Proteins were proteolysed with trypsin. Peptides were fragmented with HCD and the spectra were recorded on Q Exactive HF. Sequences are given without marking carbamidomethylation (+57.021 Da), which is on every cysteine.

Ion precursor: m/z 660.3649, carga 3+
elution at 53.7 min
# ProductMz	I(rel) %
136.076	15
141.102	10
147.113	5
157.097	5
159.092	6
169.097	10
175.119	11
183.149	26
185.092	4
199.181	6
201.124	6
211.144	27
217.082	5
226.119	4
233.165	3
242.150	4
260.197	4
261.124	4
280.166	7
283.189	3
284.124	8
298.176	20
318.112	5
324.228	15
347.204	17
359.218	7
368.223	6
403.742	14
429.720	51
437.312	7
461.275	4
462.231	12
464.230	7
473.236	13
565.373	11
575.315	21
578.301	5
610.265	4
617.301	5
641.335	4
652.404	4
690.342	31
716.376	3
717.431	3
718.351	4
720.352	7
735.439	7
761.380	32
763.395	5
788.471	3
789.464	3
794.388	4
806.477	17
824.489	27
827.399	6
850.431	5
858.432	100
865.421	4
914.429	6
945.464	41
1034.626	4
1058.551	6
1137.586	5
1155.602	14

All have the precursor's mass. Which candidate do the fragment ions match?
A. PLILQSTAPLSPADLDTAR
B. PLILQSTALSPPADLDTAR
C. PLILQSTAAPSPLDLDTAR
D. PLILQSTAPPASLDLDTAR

A (PLILQSTAPLSPADLDTAR).

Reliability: 0.99
Fragment annotation:
ion	m/z
internal AP-CO	141.10
internal SP-CO	157.10
internal AP	169.10
y1	175.12
a2	183.15
internal SP	185.09
internal LS	201.12
b2	211.14
internal DT	217.08
internal LQ	242.15
internal PLS-H2O	280.17
internal PAD	284.12
internal PLS	298.18
b3	324.23
y3	347.20
y8^2	429.72
b4	437.31
y4	462.23
y9-H2O^2	464.23
y9^2	473.24
b5	565.37
y5	575.32
y11^2	578.30
b6	652.40
y6	690.34
b7-H2O	735.44
y7	761.38
b8-H2O	806.48
b8	824.49
y8	858.43
y9	945.46
b10	1034.63
y10	1058.55
y11-H2O	1137.59
y11	1155.60